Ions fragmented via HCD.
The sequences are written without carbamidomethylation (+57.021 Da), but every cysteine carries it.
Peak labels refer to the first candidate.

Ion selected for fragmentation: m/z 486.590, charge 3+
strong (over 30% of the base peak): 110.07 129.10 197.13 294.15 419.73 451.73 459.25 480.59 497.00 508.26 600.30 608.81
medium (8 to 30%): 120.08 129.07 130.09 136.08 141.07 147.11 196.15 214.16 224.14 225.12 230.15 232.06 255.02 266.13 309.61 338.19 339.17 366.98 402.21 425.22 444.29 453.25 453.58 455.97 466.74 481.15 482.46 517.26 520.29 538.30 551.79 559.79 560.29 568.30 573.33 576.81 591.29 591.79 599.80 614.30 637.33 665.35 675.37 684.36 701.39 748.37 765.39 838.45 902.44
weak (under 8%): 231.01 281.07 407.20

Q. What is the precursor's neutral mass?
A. Neutral mass: 1456.748 Da; formula: (m/z − 1.00728) × 3.

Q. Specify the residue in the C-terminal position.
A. That is lysine (K).

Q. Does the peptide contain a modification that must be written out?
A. Yes, the following: oxidation on M11.

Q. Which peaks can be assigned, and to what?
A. {"y1": 147.11, "y2": 294.15, "y5": 637.33, "y6": 765.39, "y7": 902.44, "y7++": 451.73, "y9++": 551.79, "y10++": 608.81, "y11++": 665.35, "y1-H2O": 129.10, "y1-NH3": 130.09, "y2-CH4SO": 230.15, "y4-CH4SO": 444.29, "y5-CH4SO": 573.33, "y6-CH4SO": 701.39, "y6-NH3": 748.37, "y7-CH4SO": 838.45, "y7-CH4SO++": 419.73, "y10-CH4SO++": 576.81, "y10-H2O++": 599.80, "y10-NH3++": 600.30, "b2-H2O": 224.14, "b2-NH3": 225.12, "b3-H2O": 338.19, "b3-NH3": 339.17, "b4-H2O": 425.22, "b5-H2O": 538.30, "b6-H2O": 675.37, "b7-H2O++": 402.21, "b8-H2O++": 466.74, "b9-H2O++": 517.26, "a2": 214.16, "precursor-H2O+++": 480.59, "internal HQ": 266.13, "imm. H": 110.07}

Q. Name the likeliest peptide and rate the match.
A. QLNSLHQETIM[Oxidation]K (0.99)

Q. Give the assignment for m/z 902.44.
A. That's y7 at m/z 902.44, in other words the last 7 residues (HQETIMK), charge 1+.

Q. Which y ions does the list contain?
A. y1, y2, y5, y6, y7, y9, y10 and y11.

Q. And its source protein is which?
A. COMM domain-containing protein 8 (COMMD8, Q9NX08), residues 81 to 92.